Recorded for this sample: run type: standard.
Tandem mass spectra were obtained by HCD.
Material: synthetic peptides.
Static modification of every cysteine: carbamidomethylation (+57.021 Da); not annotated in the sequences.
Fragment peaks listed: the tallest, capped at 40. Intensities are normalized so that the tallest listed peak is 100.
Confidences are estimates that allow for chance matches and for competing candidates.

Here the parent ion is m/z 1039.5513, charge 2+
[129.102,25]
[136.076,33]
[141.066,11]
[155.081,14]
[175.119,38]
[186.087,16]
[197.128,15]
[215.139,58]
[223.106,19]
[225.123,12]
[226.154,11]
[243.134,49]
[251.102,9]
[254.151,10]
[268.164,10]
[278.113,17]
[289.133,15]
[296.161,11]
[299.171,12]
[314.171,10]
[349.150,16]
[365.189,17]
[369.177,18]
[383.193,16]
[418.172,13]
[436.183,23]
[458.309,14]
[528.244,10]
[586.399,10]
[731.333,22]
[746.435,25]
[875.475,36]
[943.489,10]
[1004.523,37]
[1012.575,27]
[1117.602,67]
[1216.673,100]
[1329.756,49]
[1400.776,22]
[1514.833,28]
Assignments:
  136.08 Imm-Y
  175.12 y1
  186.09 int(NA)
  215.14 a2
  223.11 int(SY-CO)
  225.12 b2-H2O
  243.13 b2
  251.10 int(SY)
  278.11 int(YN)
  289.13 int(CK)
  296.16 b3-H2O
  299.17 int(NAI)
  314.17 b3
  349.15 int(YNA)
  383.19 b4-H2O
  418.17 int(ECK)
  436.18 int(ASYN)
  458.31 y4
  586.40 y5
  731.33 b7-H2O
  746.44 y6
  875.48 y7
  943.49 b9-H2O
  1004.52 y8
  1117.60 y9
  1216.67 y10
  1329.76 y11
  1514.83 y13
Candidates:
1. ELASYNAIVLEECKALVR - 99%
PTMs: only the fixed ones
Theoretical neutral mass: 2077.0878 Da
Precursor mass error: +0.1 ppm
Explained intensity: 80%
Cleavages seen: 12 of 17
Precursor neutral mass: 2077.088 Da